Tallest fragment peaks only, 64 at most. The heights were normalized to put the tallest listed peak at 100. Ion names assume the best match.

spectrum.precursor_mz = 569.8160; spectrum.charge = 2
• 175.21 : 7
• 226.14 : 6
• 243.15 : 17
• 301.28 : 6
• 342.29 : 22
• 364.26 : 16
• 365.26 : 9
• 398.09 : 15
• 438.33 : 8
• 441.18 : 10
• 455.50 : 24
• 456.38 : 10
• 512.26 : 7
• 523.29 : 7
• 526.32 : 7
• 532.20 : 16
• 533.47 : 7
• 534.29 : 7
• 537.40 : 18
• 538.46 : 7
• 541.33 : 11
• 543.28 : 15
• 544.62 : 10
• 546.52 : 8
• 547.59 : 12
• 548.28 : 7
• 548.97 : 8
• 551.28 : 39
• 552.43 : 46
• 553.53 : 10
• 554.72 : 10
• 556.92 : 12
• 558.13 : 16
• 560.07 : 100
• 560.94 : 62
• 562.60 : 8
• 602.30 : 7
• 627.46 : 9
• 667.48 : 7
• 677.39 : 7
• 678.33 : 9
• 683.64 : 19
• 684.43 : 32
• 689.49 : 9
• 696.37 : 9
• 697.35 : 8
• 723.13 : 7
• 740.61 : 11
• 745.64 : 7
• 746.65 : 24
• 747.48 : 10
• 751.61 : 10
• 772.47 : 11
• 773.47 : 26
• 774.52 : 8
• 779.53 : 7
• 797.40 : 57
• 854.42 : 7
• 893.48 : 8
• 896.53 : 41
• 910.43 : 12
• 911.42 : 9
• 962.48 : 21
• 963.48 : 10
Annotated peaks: y4 (537.40), y5 +F (684.43), y6 +L (797.40), y7 +V (896.53), b2 +NQ (243.15), b3 +V (342.29), b4 +L (455.50), b5 +F (602.30), b7 +YQ (893.48), y5-NH3 (667.48), y6-H2O (779.53), b2-NH3 (226.14), b4-NH3 (438.33), b4 13C (456.38), y4 13C (538.46)
Candidates:
1. NQVLFYQVK [secure]
Mods: none
Molecular formula: C54H83N13O14
Mass error: -0.7 ppm
Share of listed intensity explained: 27%
Backbone bonds with an ion: 5 of 8
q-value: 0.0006
Observed mass: 1137.617 Da

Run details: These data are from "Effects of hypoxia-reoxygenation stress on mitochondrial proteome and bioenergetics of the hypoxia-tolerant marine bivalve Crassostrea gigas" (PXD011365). The sample is from Magallana gigas. Sample details: material: gill mitochondria; extract: phosphoprotein-enriched mitochondrial proteins. The enzyme used for digestion was trypsin. The fragment scans are low resolution (about ±0.5 m/z).